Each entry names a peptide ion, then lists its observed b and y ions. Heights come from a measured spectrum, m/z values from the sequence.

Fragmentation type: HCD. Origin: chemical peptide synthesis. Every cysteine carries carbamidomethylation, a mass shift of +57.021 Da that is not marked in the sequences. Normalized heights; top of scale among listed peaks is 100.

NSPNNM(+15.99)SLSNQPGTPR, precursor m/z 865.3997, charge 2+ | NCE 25
```
175.119 | 1 "y1"
202.082 | 1 "b2"
272.172 | 15 "y2"
299.135 | 1 "b3"
373.219 | 2 "y3"
413.178 | 1 "b4"
430.241 | 2 "y4"
527.221 | 2 "b5"
527.294 | 34 "y5"
655.352 | 5 "y6"
659.314 | 1 "y12^2"
674.256 | 2 "b6"
716.336 | 1 "y13^2"
761.288 | 1 "b7"
764.862 | 100 "y14^2"
769.395 | 4 "y7"
808.378 | 9 "y15^2"
856.427 | 16 "y8"
874.372 | 2 "b8"
961.404 | 1 "b9"
969.511 | 4 "y9"
1056.543 | 8 "y10"
1075.447 | 1 "b10"
1203.506 | 5 "b11"
1300.559 | 1 "b12"
1317.622 | 2 "y12"
1357.580 | 1 "b13"
1431.665 | 1 "y13"
1458.628 | 2 "b14"
1528.717 | 2 "y14"
```

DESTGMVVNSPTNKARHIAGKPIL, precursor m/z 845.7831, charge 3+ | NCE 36
```
132.102 | 2 "y1"
245.077 | 100 "b2"
245.186 | 11 "y2"
332.109 | 21 "b3"
342.239 | 81 "y3"
470.334 | 8 "y4"
490.178 | 11 "b5"
527.355 | 9 "y5"
598.392 | 10 "y6"
621.218 | 11 "b6"
720.287 | 3 "b7"
758.460 | 12 "y14^2"
801.976 | 7 "y15^2"
858.997 | 15 "y16^2"
908.531 | 16 "y17^2"
958.065 | 8 "y18^2"
1004.636 | 3 "y9"
1023.586 | 2 "y19^2"
1075.673 | 5 "y10"
1102.620 | 2 "y21^2"
1146.136 | 2 "y22^2"
```

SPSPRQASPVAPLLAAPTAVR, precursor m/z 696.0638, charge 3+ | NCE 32
```
175.119 | 13 "y1"
185.092 | 8 "b2"
272.166 | 6 "y5^2"
406.206 | 12 "b8^2"
454.733 | 20 "b9^2"
504.267 | 19 "b10^2"
539.786 | 19 "b11^2"
543.325 | 62 "y5"
588.312 | 31 "b12^2"
614.362 | 52 "y6"
644.854 | 13 "b13^2"
685.399 | 100 "y7"
701.396 | 7 "b14^2"
724.374 | 12 "b7"
798.483 | 63 "y8"
811.406 | 25 "b8"
911.567 | 17 "y9"
1007.527 | 23 "b10"
1008.620 | 55 "y10"
1078.564 | 73 "b11"
1288.701 | 5 "b13"
```

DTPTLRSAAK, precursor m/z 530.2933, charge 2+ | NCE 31
```
147.113 | 8 "y1"
217.082 | 10 "b2"
218.150 | 4 "y2"
289.187 | 1 "y3"
373.730 | 1 "y7^2"
376.219 | 1 "y4"
415.182 | 1 "b4"
422.256 | 100 "y8^2"
472.780 | 26 "y9^2"
532.320 | 3 "y5"
645.404 | 5 "y6"
684.367 | 1 "b6"
746.452 | 9 "y7"
771.400 | 1 "b7"
842.437 | 3 "b8"
843.505 | 38 "y8"
913.474 | 7 "b9"
```

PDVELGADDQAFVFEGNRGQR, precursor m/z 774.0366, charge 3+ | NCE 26
```
175.119 | 12 "y1"
213.087 | 31 "b2"
312.155 | 13 "b3"
441.198 | 27 "b4"
554.282 | 5 "b5"
611.304 | 6 "b6"
640.828 | 5 "y11^2"
704.858 | 12 "y12^2"
762.371 | 17 "y13^2"
819.885 | 16 "y14^2"
855.403 | 20 "y15^2"
883.914 | 100 "y16^2"
940.456 | 60 "y17^2"
1004.977 | 34 "y18^2"
1054.511 | 38 "y19^2"
1112.025 | 16 "y20^2"
```

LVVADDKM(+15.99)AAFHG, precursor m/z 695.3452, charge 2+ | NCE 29
```
213.098 | 55 "y2"
213.160 | 100 "b2"
312.228 | 30 "b3"
360.167 | 13 "y3"
383.265 | 7 "b4"
431.204 | 8 "y4"
446.703 | 8 "y8^2"
498.292 | 4 "b5"
502.241 | 10 "y5"
504.216 | 9 "y9^2"
539.735 | 29 "y10^2"
589.269 | 98 "y11^2"
613.319 | 2 "b6"
638.803 | 20 "y12^2"
649.276 | 11 "y6"
657.829 | 15 "b12^2"
777.371 | 9 "y7"
888.450 | 4 "b8"
892.398 | 13 "y8"
959.487 | 5 "b9"
1007.425 | 24 "y9"
1030.524 | 6 "b10"
1078.462 | 37 "y10"
1177.531 | 52 "y11"
```

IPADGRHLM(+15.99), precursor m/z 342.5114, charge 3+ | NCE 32
```
166.053 | 77 "y1"
279.137 | 26 "y2"
315.163 | 17 "y5^2"
372.677 | 11 "y6^2"
374.198 | 10 "b7^2"
408.195 | 13 "y7^2"
416.196 | 16 "y3"
456.721 | 16 "y8^2"
629.319 | 40 "y5"
744.346 | 58 "y6"
815.383 | 100 "y7"
```

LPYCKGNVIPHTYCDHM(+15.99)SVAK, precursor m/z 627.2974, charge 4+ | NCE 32
```
147.113 | 21 "y1"
211.144 | 15 "b2"
218.150 | 17 "y2"
317.218 | 3 "y3"
344.676 | 4 "y6^2"
374.207 | 4 "b3"
402.189 | 3 "y7^2"
404.250 | 7 "y4"
417.202 | 8 "b7^2"
427.225 | 2 "b11^3"
455.529 | 6 "y11^3"
466.737 | 20 "b8^2"
482.205 | 7 "y8^2"
487.880 | 29 "y12^3"
515.262 | 3 "b13^3"
523.279 | 4 "b9^2"
525.575 | 3 "y13^3"
534.238 | 4 "b4"
551.286 | 7 "y5"
563.736 | 4 "y9^2"
614.260 | 21 "y10^2"
615.619 | 5 "y16^3"
640.334 | 2 "b11^2"
652.635 | 3 "b16^3"
662.333 | 6 "b5"
682.790 | 24 "y11^2"
688.345 | 14 "y6"
701.646 | 1 "b17^3"
711.661 | 14 "y18^3"
719.354 | 4 "b6"
730.657 | 4 "b18^3"
731.316 | 100 "y12^2"
766.015 | 12 "y19^3"
787.858 | 6 "y13^2"
798.366 | 22 "y20^3"
803.372 | 7 "y7"
833.397 | 9 "b7"
837.392 | 2 "y14^2"
922.925 | 9 "y16^2"
932.466 | 33 "b8"
963.402 | 7 "y8"
978.448 | 2 "b16^2"
986.972 | 4 "y17^2"
1045.550 | 7 "b9"
1126.466 | 9 "y9"
1227.513 | 15 "y10"
1364.572 | 2 "y11"
1461.625 | 7 "y12"
```

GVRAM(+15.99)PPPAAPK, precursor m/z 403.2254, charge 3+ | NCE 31
```
147.113 | 11 "y1"
157.097 | 2 "b2"
192.621 | 1 "b4^2"
242.150 | 3 "y5^2"
244.166 | 74 "y2"
266.139 | 38 "b5^2"
290.676 | 13 "y6^2"
313.198 | 10 "b3"
314.665 | 42 "b6^2"
315.203 | 18 "y3"
339.203 | 13 "y7^2"
363.192 | 20 "b7^2"
384.235 | 20 "b4"
386.240 | 10 "y4"
411.718 | 3 "b8^2"
412.720 | 1 "y8^2"
447.237 | 2 "b9^2"
448.239 | 1 "y9^2"
482.755 | 1 "b10^2"
483.293 | 69 "y5"
526.289 | 7 "y10^2"
531.271 | 100 "b5"
531.282 | 100 "b11^2"
575.824 | 1 "y11^2"
580.345 | 52 "y6"
628.324 | 6 "b6"
677.398 | 25 "y7"
725.376 | 1 "b7"
893.466 | 1 "b9"
```